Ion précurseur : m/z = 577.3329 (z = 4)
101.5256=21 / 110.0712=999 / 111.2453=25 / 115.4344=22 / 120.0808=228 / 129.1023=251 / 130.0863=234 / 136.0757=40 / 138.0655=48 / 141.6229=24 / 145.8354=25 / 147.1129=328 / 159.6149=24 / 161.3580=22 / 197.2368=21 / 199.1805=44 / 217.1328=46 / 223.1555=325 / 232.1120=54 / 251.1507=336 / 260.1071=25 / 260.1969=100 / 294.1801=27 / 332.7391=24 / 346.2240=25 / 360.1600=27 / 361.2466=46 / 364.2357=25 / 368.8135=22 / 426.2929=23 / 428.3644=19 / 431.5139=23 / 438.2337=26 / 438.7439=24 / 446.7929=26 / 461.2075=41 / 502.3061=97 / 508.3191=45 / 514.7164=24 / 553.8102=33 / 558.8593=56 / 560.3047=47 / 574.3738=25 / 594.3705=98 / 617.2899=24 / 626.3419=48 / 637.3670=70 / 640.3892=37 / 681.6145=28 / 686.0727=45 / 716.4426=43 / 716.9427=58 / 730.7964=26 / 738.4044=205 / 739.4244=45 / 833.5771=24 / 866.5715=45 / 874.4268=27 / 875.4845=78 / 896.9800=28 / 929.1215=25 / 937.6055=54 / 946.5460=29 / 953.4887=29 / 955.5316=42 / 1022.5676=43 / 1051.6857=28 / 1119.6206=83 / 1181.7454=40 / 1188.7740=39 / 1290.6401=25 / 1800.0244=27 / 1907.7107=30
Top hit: HLLILREQIAPFHTEFTIK (0.99)
Modified residues: none
Formula: C109H172N28O27
Share of listed intensity explained: 65%
Bonds covered: 11 of 18
Taxon: Homo sapiens
Observed mass: 2305.302 Da
Annotation:
* 147.1129 = y1
* 260.1969 = y2
* 361.2466 = y3
* 508.3191 = y4
* 637.3670 = y5
* 738.4044 = y6
* 438.2337 = y7^2
* 560.3047 = y9^2
* 251.1507 = b2
* 364.2357 = b3
* 502.3061 = b8^2
* 594.3705 = b10^2
* 129.1023 = y1-H2O
* 130.0863 = y1-NH3
* 346.2240 = b3-H2O
* 223.1555 = a2
* 110.0712 = Imm-H
* 120.0808 = Imm-F

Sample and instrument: Origin (species): Homo sapiens. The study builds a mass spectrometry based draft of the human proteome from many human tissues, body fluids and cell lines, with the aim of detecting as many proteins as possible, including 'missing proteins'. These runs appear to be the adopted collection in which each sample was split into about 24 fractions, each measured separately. Protease for the digest: trypsin. Fragmentation was carried out by HCD.